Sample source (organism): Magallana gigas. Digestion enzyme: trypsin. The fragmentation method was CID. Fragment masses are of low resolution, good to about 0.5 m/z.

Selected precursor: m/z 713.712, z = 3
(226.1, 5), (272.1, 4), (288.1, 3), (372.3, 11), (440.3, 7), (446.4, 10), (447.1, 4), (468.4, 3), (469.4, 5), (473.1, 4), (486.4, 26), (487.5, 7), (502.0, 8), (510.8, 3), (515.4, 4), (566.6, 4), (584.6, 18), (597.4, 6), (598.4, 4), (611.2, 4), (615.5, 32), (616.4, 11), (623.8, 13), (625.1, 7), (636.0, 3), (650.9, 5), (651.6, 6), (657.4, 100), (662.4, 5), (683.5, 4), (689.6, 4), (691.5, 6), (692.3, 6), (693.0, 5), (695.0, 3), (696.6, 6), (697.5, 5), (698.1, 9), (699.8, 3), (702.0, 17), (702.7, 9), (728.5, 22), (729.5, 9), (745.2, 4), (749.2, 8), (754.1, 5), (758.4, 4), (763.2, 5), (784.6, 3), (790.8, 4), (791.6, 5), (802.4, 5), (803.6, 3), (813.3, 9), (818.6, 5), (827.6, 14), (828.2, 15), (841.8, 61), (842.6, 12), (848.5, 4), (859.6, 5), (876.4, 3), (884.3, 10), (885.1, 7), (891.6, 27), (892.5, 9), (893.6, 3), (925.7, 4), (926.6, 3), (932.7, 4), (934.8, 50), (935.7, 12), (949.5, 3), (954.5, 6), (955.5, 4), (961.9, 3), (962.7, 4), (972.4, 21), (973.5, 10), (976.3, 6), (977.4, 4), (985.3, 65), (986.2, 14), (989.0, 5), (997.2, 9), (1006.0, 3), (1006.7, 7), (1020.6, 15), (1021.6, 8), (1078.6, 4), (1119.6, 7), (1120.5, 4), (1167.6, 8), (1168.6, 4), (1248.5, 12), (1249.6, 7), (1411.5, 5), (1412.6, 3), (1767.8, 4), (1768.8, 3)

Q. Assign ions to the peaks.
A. 272.1: b(3), 372.3: y(3), 440.3: b(4)-18, 446.4: y(7)^2+, 468.4: y(4)-18, 486.4: y(4), 487.5: y(4) isotope, 510.8: y(8)^2+, 515.4: b(5), 584.6: y(9)^2+, 597.4: y(5)-18, 615.5: y(5), 616.4: y(5) isotope, 623.8: y(15)^3+, 657.4: y(16)^3+, 691.5: y(11)^2+, 728.5: y(6), 729.5: y(6) isotope, 749.2: y(12)^2+, 758.4: b(7), 763.2: b(13)^2+, 813.3: y(13)^2+, 827.6: b(14)^2+, 841.8: y(14)^2+, 859.6: b(8), 884.3: b(15)^2+, 891.6: y(7), 892.5: y(7) isotope, 934.8: y(15)^2+, 972.4: b(9), 973.5: b(9) isotope, 985.3: y(16)^2+, 997.2: b(17)^2+, 1020.6: y(8), 1021.6: y(8) isotope, 1119.6: b(10), 1120.5: b(10) isotope

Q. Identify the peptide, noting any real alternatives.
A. GITWGKDTLFEYLENPKK
Chance of being right: 0.99

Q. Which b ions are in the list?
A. b3, b5, b7, b8, b9, b10, b13, b14, b15 and b17.

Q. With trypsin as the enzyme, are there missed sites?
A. The chain stayed uncut after K6 and K17, which makes 2.